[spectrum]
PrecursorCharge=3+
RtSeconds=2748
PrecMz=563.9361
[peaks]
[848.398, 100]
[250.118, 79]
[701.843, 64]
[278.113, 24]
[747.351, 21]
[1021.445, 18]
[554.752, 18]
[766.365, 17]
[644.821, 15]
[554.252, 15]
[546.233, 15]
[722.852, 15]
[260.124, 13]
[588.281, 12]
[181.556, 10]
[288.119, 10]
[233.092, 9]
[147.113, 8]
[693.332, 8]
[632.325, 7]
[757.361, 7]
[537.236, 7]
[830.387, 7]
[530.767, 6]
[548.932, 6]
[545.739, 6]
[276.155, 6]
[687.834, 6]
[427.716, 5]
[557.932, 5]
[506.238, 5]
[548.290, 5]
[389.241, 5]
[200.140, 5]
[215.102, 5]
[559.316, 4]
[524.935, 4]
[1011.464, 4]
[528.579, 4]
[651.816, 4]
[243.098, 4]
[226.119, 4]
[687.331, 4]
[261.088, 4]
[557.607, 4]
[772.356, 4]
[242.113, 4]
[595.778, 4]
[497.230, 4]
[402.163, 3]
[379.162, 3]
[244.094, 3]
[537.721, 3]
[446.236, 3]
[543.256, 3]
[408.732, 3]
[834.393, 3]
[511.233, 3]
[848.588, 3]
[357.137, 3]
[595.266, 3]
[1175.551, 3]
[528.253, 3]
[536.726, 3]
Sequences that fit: {"[+57.0215]-TENLDDEEKLNNAK": 0.70, "TE[+57.0215]NLDDEEKLNNAK": 0.10}
Measured neutral mass: 1688.786 Da
Marked peaks, taking the likeliest candidate: y12++ 701.843 | y13++ 766.365 | y11++ 644.821 | a2 260.124 | y10++ 588.281 | b2 288.119 | y1 147.113 | y12-NH3++ 693.332 | y13-H2O++ 757.361 | y9++ 530.767 | p-H2O+++ 557.932 | y2-H2O 200.140 | y5 559.316 | b3 402.163 | y4 446.236 | y7++ 408.732 | y10 1175.551

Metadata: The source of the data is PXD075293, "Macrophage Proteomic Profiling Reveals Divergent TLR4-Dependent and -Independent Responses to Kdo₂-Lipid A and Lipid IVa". Sample source (organism): Mus musculus. Sample conditions: strain: immortalized bone-marrow-derived macrophages (iBMDM); material: cells; genotype: wild type; treatment: Pam3CSK4 priming then transfected Kdo2-lipid A (double stimulation); time: 6 h priming then 24 h transfection. enzyme=trypsin. Spectra were recorded on LTQ Orbitrap Elite using HCD fragmentation.